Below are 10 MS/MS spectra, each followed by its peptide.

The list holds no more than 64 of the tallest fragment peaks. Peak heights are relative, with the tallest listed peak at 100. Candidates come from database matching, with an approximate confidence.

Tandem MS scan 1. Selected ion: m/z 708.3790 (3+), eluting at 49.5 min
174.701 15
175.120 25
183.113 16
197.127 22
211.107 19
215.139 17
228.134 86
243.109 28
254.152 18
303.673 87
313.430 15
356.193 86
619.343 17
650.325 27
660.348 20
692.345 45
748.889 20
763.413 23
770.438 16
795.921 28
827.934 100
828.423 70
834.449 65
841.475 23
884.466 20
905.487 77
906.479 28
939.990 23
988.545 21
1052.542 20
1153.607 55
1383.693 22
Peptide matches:
#1 INQIGTLTETFAAIEM[Oxidation]AKR	near certain, 99%
Annotated peaks: 827.934 -> y15++, 356.193 -> b3, 228.134 -> b2, 905.487 -> y8, 834.449 -> y7, 1153.607 -> y10, 692.345 -> y12++, 243.109 -> int NQ, 650.325 -> y5, 175.120 -> y1, 939.990 -> y17-NH3++, 763.413 -> y6, 841.475 -> b8, 1383.693 -> y12, 197.127 -> int TL-H2O, 884.466 -> y16++, 748.889 -> y13++, 660.348 -> y12-CH4SO++, 1052.542 -> y9, 211.107 -> b2-NH3, 215.139 -> int TL

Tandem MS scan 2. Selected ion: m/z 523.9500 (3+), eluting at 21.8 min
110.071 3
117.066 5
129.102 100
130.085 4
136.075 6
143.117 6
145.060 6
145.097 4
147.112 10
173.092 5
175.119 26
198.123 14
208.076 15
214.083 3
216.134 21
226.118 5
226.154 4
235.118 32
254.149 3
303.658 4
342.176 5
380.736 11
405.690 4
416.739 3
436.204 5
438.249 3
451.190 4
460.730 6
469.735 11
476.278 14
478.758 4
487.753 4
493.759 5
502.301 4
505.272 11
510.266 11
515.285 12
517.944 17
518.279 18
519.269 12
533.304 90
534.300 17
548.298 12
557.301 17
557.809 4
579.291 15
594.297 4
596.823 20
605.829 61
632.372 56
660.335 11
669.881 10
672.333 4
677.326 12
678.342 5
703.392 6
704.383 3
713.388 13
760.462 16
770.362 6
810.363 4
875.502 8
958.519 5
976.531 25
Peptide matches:
#1 GSSKPHTDKVGSITR	near certain, 99%
Annotated peaks: 533.304 -> y5, 605.829 -> y11++, 632.372 -> y6, 235.118 -> int PH, 175.119 -> y1, 976.531 -> y9, 216.134 -> int SK, 596.823 -> y11-H2O++, 518.279 -> prec-NH3+++, 517.944 -> prec-H2O+++, 557.301 -> y10++, 760.462 -> y7, 198.123 -> int SK-H2O, 476.278 -> y4, 713.388 -> y13++, 519.269 -> b10++, 515.285 -> y5-H2O, 677.326 -> b7-H2O, 548.298 -> y10-H2O++, 469.735 -> b9++, 380.736 -> y7++, 510.266 -> b10-H2O++, 669.881 -> y12++, 875.502 -> y8, 460.730 -> b9-H2O++, 145.060 -> b2, 117.066 -> a2, 342.176 -> b4-H2O, 958.519 -> y9-H2O, 226.154 -> int KP, 810.363 -> b8, 451.190 -> int PHTD, 594.297 -> b6, 405.690 -> b8++, 214.083 -> b3-H2O, 704.383 -> y13-H2O++, 438.249 -> y8++, 110.071 -> imm. H

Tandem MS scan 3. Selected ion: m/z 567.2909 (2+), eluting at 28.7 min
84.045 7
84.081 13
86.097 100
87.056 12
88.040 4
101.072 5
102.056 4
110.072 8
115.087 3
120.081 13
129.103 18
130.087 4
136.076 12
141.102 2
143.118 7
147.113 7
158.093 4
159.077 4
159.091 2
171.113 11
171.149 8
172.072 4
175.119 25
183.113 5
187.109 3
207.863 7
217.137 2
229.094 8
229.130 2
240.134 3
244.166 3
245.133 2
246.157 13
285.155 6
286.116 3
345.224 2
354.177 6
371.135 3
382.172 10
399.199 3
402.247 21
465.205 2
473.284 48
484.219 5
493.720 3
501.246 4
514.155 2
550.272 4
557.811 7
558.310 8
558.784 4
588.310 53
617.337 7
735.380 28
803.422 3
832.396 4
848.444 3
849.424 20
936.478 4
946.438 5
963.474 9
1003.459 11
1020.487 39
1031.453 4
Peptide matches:
#1 IGNNFDAGVAR	near certain, 99%
Annotated peaks: 86.097 -> imm. L/I, 588.310 -> y6, 473.284 -> y5, 1020.487 -> y10, 735.380 -> y7, 175.119 -> y1, 402.247 -> y4, 849.424 -> y8, 246.157 -> y2, 120.081 -> imm. F, 87.056 -> imm. N, 171.113 -> b2, 1003.459 -> y10-NH3, 382.172 -> b4-NH3, 963.474 -> y9, 229.094 -> int NN, 143.118 -> a2, 285.155 -> b3, 946.438 -> y9-NH3, 88.040 -> imm. D, 158.093 -> y1-NH3, 832.396 -> y8-NH3, 172.072 -> int GN, 399.199 -> b4, 286.116 -> int GNN, 345.224 -> y3, 229.130 -> y2-NH3

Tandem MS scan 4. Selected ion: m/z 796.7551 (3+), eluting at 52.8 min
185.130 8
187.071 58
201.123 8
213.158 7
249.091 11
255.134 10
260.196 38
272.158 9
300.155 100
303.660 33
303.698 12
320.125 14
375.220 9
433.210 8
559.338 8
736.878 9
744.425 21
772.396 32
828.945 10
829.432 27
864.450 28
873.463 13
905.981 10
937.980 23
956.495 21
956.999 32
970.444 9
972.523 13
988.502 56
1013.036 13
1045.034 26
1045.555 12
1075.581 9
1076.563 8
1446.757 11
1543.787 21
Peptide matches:
#1 DALLTM[Oxidation]AIANEEKVENAALDLK	near certain, 99%
Annotated peaks: 300.155 -> b3, 187.071 -> b2, 988.502 -> y18++, 260.196 -> y2, 772.396 -> y14++, 956.999 -> y18-CH4SO++ isotope, 864.450 -> y16++, 1045.034 -> y19++, 937.980 -> y17++, 744.425 -> y7, 956.495 -> y18-CH4SO++, 1543.787 -> y14, 320.125 -> int TM[Oxidation]A, 972.523 -> y9, 873.463 -> y8, 1013.036 -> y19-CH4SO++, 249.091 -> int TM[Oxidation], 905.981 -> y17-CH4SO++, 828.945 -> y15++, 272.158 -> a3, 736.878 -> y13++, 375.220 -> y3, 559.338 -> y5, 433.210 -> int LTM[Oxidation]A

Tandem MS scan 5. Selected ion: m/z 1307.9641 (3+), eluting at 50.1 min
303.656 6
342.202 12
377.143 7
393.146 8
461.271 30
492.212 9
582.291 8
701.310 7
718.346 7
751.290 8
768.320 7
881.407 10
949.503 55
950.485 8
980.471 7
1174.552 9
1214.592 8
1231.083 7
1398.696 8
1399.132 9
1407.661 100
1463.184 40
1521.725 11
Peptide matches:
#1 VIEFNDYVQPNAALDAGDLDANSFQHQPYLDSQVK	very likely, 90%
Annotated peaks: 1407.661 -> y26++, 949.503 -> y8, 1463.184 -> y27-NH3++, 461.271 -> y4, 342.202 -> b3, 881.407 -> b7, 1174.552 -> y21++, 492.212 -> int NDYV, 1399.132 -> y26-NH3++, 582.291 -> int PNAALD, 701.310 -> b6-NH3, 980.471 -> b8, 1231.083 -> y22++, 718.346 -> b6, 377.143 -> int FND

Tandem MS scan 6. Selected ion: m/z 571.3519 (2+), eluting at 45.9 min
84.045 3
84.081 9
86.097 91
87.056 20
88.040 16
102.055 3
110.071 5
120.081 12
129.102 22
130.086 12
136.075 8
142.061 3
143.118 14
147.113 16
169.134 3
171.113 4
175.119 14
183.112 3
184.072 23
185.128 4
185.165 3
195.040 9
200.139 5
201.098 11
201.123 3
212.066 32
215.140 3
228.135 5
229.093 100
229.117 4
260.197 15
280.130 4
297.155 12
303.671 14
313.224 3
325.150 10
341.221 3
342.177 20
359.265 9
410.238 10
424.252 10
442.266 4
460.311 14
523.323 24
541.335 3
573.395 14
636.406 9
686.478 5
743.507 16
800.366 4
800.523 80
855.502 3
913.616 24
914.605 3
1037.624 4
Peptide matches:
#1 NNIGGLLTVLK	near certain, 99%
Annotated peaks: 229.093 -> b2, 86.097 -> imm. L/I, 800.523 -> y8, 212.066 -> b2-NH3, 913.616 -> y9, 129.102 -> y1-H2O, 87.056 -> a1, 342.177 -> b3, 743.507 -> y7, 147.113 -> y1, 260.197 -> y2, 143.118 -> int IG-CO, 573.395 -> y5, 460.311 -> y4, 130.086 -> y1-NH3, 201.098 -> a2, 325.150 -> b3-NH3, 84.081 -> imm. K-NH3, 359.265 -> y3, 200.139 -> int NI-CO, 228.135 -> int NI, 686.478 -> y6, 171.113 -> int IG, 201.123 -> int TV, 183.112 -> int TV-H2O, 215.140 -> int LT, 341.221 -> int IGGL

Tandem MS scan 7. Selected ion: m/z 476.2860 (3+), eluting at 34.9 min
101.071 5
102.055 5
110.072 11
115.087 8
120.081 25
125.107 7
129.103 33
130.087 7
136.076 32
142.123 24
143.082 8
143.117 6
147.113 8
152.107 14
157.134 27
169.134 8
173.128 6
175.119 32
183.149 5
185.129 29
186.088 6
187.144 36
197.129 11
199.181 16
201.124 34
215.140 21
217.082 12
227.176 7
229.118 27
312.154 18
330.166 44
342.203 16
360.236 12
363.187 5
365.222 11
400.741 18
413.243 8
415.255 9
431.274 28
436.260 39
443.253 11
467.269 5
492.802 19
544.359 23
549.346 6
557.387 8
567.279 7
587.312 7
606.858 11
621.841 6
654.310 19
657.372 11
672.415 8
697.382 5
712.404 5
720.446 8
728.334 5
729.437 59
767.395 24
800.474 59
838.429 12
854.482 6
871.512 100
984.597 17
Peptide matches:
#1 LTDLIAAGQLAGKR	near certain, 99%
Annotated peaks: 871.512 -> y9, 800.474 -> y8, 729.437 -> y7, 330.166 -> b3, 436.260 -> y9++, 187.144 -> a2, 201.124 -> int DL-CO, 175.119 -> y1, 185.129 -> int IA, 431.274 -> y4, 229.118 -> int DL, 157.134 -> int IA-CO, 544.359 -> y5, 215.140 -> b2, 492.802 -> y10++, 400.741 -> y8++, 312.154 -> b3-H2O, 984.597 -> y10, 199.181 -> int LI-CO, 342.203 -> int DLI, 360.236 -> y3, 217.082 -> int TD, 197.129 -> b2-H2O, 365.222 -> y7++, 443.253 -> b4, 606.858 -> y12++, 415.255 -> a4, 413.243 -> int DLIA, 115.087 -> int AA-CO, 672.415 -> y6, 143.082 -> int AA, 227.176 -> int LI, 549.346 -> y11++, 186.088 -> int GQ, 854.482 -> y9-NH3, 101.071 -> imm. Q

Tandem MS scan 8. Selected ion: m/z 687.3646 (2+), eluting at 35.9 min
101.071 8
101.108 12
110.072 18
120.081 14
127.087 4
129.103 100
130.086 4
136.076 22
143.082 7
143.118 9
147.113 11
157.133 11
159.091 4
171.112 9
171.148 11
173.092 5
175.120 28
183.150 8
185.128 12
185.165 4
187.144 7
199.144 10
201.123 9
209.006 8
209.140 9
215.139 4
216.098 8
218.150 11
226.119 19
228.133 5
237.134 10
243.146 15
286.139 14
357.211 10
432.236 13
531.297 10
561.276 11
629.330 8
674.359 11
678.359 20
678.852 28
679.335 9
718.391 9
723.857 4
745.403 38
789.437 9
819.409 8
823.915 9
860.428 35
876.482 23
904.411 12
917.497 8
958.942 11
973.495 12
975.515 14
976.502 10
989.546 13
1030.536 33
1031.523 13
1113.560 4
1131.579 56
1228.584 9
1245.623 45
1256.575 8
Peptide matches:
#1 KNTGLDAIEWAR	near certain, 99%
Annotated peaks: 1131.579 -> y10, 1245.623 -> y11, 745.403 -> y6, 860.428 -> y7, 1030.536 -> y9, 175.120 -> y1, 678.852 -> prec-NH3++, 678.359 -> prec-H2O++, 226.119 -> b2-NH3, 243.146 -> b2, 286.139 -> int GLD, 432.236 -> y3, 973.495 -> y8, 185.128 -> int AI, 101.108 -> a1, 674.359 -> y5, 157.133 -> int AI-CO, 561.276 -> y4, 171.112 -> int GL, 143.118 -> int GL-CO, 1228.584 -> y11-NH3, 629.330 -> b6, 216.098 -> int NT, 1113.560 -> y10-H2O, 159.091 -> imm. W

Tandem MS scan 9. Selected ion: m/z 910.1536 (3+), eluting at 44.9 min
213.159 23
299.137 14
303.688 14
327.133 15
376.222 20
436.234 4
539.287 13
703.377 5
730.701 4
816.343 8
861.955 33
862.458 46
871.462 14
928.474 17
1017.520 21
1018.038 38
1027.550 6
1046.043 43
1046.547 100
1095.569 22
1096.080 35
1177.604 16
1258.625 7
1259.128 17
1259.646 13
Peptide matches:
#1 VIYYVGPVDPVRDEVVGPAGPTTATR	very likely, 90%
Annotated peaks: 1046.547 -> y21++ isotope, 862.458 -> y17++ isotope, 1046.043 -> y21++, 1096.080 -> y22++ isotope, 861.955 -> y17++, 213.159 -> b2, 1095.569 -> y22++, 1017.520 -> y20++, 376.222 -> b3, 928.474 -> y10, 1259.128 -> y24++ isotope, 327.133 -> int YY, 871.462 -> y9, 299.137 -> int YY-CO, 539.287 -> b4, 1258.625 -> y24++, 1027.550 -> y11, 703.377 -> y7, 436.234 -> y9++

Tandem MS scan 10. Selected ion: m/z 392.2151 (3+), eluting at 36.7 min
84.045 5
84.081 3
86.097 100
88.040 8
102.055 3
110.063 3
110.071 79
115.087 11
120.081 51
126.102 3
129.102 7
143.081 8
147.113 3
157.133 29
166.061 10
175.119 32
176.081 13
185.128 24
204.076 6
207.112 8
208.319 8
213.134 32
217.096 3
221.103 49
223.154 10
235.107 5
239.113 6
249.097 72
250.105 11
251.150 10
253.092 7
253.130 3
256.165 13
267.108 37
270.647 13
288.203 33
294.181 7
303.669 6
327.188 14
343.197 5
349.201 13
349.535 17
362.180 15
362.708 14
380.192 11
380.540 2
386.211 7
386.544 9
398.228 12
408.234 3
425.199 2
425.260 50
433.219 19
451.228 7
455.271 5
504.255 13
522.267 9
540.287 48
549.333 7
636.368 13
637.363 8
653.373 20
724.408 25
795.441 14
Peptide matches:
#1 EHLAALDHLR	near certain, 99%
Annotated peaks: 86.097 -> imm. L/I, 110.071 -> imm. H, 249.097 -> b2-H2O, 425.260 -> y3, 540.287 -> y4, 267.108 -> b2, 288.203 -> y2, 213.134 -> y3++, 175.119 -> y1, 157.133 -> int LA-CO, 724.408 -> y6, 185.128 -> int LA, 653.373 -> y5, 433.219 -> b4-H2O, 362.180 -> b3-H2O, 362.708 -> y6++, 327.188 -> y5++, 795.441 -> y7, 270.647 -> y4++, 349.201 -> y9+++, 504.255 -> b5-H2O, 256.165 -> int LAA, 398.228 -> y7++, 380.192 -> b3, 115.087 -> int AA-CO, 251.150 -> int HL, 223.154 -> int HL-CO, 522.267 -> b5, 386.544 -> prec-H2O+++ isotope, 88.040 -> imm. D, 143.081 -> int AA, 386.211 -> prec-H2O+++, 253.092 -> int DH, 451.228 -> b4, 239.113 -> a2, 84.045 -> imm. E-H2O, 102.055 -> a1, 408.234 -> y3-NH3

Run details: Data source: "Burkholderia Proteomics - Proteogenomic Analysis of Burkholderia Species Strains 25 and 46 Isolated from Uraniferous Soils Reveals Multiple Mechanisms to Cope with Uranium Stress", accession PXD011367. The origin of the sample is Burkholderia sp. H5.7(2011). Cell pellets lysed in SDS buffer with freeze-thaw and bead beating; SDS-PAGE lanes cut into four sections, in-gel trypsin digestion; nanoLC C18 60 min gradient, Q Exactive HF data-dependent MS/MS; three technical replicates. Sample conditions: strain: SRS-46; genome: SAMN08567954; material: cells; treatment: uranyl nitrate; dose: 1000 µM uranium; time: 1 day; medium: 4 M medium with 0.04% yeast extract. Digestion: trypsin.